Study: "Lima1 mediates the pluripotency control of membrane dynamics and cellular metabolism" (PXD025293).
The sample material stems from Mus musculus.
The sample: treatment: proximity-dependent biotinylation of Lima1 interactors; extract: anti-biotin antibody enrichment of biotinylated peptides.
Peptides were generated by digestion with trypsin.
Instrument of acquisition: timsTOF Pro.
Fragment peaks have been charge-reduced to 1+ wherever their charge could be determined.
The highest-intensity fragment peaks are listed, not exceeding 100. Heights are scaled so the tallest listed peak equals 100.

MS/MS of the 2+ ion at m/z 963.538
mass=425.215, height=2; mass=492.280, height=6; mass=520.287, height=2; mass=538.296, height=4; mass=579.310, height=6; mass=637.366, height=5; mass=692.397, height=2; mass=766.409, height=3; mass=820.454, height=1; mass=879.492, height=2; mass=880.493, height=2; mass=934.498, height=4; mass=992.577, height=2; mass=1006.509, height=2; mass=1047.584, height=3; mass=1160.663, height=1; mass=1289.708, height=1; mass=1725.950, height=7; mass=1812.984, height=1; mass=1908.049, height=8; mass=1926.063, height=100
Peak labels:
492.280 y4
579.310 y5
692.397 y6
820.454 y7
934.498 y8
1047.584 y9
1160.663 y10
1289.708 y11
1725.950 y15
1812.984 y16
425.215 b4
538.296 b5
637.366 b6
766.409 b7
879.492 b8
992.577 b9
520.287 b5-H2O
1926.063 parent
880.493 b8 M+1
Best hit: LSHSLVELLNQISPTFK [firm]
Chemical formula: C88H144N22O26
Monoisotopic mass: 1925.0622 Da
Bonds covered: 12 of 16
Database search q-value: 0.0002
Protein's organism: Mus musculus
Neutral mass: 1925.061 Da
Specificity: one end was not made by the enzyme